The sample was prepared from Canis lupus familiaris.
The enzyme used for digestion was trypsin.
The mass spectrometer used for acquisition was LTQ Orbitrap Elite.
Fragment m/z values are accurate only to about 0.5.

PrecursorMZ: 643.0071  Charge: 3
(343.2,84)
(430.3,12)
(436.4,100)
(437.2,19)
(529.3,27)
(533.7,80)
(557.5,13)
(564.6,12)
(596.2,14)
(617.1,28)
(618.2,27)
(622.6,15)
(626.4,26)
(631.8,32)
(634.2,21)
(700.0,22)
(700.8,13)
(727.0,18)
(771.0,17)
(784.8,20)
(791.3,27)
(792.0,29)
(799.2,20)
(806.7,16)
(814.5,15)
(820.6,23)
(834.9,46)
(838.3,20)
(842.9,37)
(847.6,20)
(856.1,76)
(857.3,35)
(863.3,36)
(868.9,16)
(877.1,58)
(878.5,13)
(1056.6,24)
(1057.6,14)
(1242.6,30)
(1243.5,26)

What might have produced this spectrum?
{"AQEEAERLEADRVAALR": 0.99}

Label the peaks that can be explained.
m/z 343.2: y6²⁺
m/z 430.3: y4
m/z 436.4: y8²⁺
m/z 529.3: y5 or b5
m/z 533.7: y14³⁺
m/z 557.5: y10²⁺
m/z 564.6: b10²⁺
m/z 626.4: y11-H2O²⁺
m/z 700.0: b12²⁺ or y12²⁺
m/z 784.8: b14²⁺
m/z 814.5: b7
m/z 820.6: b15²⁺
m/z 877.1: b16²⁺
m/z 1056.6: b9
m/z 1057.6: b9 isotope
m/z 1242.6: b11
m/z 1243.5: b11 isotope

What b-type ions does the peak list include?
b7, b9, b10, b11, b14, b15 and b16.

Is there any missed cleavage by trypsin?
The missed-cleavage count is 2, with no cut after R7 and R12.

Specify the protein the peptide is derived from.
Ezrin (EZR, A0A8C0NG72), residues 382 to 398.

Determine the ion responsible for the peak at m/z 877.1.
The ion b16²⁺ accounts for m/z 877.1: the first 16 residues (AQEEAERLEADRVAAL), charge 2+.